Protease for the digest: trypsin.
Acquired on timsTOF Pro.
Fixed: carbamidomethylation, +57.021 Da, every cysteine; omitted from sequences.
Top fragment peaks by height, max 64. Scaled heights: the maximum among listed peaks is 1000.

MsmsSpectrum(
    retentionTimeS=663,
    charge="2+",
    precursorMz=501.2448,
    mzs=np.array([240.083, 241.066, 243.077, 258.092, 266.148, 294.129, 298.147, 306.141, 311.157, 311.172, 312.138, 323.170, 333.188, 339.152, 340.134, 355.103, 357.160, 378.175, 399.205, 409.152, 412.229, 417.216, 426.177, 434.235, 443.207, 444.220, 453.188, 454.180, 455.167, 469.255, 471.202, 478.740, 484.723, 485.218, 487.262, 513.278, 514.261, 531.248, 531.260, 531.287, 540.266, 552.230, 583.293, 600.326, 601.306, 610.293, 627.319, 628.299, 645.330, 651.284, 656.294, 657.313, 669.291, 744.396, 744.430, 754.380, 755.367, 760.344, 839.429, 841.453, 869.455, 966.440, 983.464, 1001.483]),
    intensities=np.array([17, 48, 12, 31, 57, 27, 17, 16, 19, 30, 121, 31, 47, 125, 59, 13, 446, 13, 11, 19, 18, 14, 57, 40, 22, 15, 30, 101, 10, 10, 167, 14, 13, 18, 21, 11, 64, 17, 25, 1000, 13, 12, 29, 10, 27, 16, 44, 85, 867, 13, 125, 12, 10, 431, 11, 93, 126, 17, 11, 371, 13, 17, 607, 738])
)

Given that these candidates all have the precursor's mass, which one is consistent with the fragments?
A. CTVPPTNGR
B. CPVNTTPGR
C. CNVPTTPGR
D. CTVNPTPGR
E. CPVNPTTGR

E, peptide CPVNPTTGR. How many b and y ions does each candidate match? 1 for A, 9 for B, 4 for C, 1 for D and 11 for E.

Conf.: 0.99
Labelled peaks:
  240.08 b2-H2O
  258.09 b2
  266.15 y5(2+)
  311.17 PVN internal
  323.17 y6(2+)
  333.19 y3
  339.15 b3-H2O
  357.16 b3
  412.23 y8-H2O(2+)
  434.24 y4
  443.21 a4
  453.19 b4-H2O
  454.18 b4-NH3
  471.20 b4
  513.28 y5-H2O
  514.26 y5-NH3
  531.29 y5
  627.32 y6-H2O
  628.30 y6-NH3
  645.33 y6
  651.28 b6-H2O
  744.40 y7
  841.45 y8
  1001.48 p